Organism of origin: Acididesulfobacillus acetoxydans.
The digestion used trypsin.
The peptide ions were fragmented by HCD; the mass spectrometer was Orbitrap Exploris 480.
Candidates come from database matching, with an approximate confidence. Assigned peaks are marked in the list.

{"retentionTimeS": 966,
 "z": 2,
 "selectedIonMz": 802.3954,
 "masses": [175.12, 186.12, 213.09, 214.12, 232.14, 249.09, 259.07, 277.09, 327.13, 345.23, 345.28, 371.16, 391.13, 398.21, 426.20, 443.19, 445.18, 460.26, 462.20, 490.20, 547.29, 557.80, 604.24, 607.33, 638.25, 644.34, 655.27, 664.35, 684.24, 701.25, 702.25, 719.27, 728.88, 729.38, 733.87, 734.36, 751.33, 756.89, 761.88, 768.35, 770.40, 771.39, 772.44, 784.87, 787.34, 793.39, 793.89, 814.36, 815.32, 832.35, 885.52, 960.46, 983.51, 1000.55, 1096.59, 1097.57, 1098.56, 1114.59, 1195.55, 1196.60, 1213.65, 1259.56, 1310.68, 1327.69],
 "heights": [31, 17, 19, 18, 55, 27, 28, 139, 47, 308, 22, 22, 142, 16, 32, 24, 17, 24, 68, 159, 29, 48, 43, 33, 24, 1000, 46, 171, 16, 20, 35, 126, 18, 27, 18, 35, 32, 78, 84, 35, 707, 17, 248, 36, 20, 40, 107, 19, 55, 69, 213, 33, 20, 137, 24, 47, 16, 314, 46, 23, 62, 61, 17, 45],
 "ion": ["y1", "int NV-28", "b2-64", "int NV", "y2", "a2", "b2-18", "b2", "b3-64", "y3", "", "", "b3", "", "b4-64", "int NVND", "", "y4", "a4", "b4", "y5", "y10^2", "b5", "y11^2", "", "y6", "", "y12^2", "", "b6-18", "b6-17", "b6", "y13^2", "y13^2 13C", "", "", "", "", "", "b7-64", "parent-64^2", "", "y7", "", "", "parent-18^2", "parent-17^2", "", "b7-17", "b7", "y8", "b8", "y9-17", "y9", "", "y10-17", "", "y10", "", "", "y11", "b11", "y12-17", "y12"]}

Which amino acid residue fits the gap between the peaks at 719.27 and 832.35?
For a gap of 113.08, the match is leucine or isoleucine (L/I), with residue mass 113.08.

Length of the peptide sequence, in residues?
Number of residues: 14.

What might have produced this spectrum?
M[+15.9949]ENVNDLKPSDIGR
How sure: 99%

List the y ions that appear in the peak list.
y1, y2, y3, y4, y5, y6, y7, y8, y9, y10, y11, y12 and y13.

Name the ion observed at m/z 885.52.
mz=885.52; ion=y8; description=the last 8 residues (LKPSDIGR), charge 1+

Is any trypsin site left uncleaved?
Zero.